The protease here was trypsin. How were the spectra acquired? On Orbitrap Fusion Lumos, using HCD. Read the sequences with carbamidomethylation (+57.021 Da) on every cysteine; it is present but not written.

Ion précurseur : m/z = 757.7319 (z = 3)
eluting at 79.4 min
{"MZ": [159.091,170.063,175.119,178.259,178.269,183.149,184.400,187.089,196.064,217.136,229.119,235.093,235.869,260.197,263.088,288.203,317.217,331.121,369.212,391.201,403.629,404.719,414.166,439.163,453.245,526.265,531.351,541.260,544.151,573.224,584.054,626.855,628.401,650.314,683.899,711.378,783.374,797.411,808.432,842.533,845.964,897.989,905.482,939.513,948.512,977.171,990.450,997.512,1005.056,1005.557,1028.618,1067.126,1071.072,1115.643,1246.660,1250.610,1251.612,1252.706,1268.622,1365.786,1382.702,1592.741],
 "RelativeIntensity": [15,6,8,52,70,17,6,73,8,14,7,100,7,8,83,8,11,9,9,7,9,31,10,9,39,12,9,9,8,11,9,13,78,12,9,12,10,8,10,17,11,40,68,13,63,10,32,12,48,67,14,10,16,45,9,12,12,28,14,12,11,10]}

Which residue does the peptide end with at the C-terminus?
Lysine, i.e. K.

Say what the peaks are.
235.09: a2
263.09: b2
628.40: y6
1005.56: y18^2 isotope
948.51: y17^2
1005.06: y18^2
1115.64: y10
897.99: y16^2
1252.71: y11
842.53: y8
159.09: immonium W
1028.62: y9
939.51: y17-H2O^2
626.86: y11^2
1365.79: y12
845.96: y15-NH3^2
317.22: y3
331.12: internal SQD
531.35: y5
369.21: internal PTLG
260.20: y2

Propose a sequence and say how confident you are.
MMITSQDVLHSWTIPTLGLK
Conf.: 99%

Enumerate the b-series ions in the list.
b2.

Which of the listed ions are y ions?
y2, y3, y5, y6, y8, y9, y10, y11, y12, y16, y17 and y18.

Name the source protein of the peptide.
Cytochrome c oxidase subunit 2 (MT-CO2, P68297, Papio anubis), residues 152 to 171 (other genes whose proteins hold it: 2).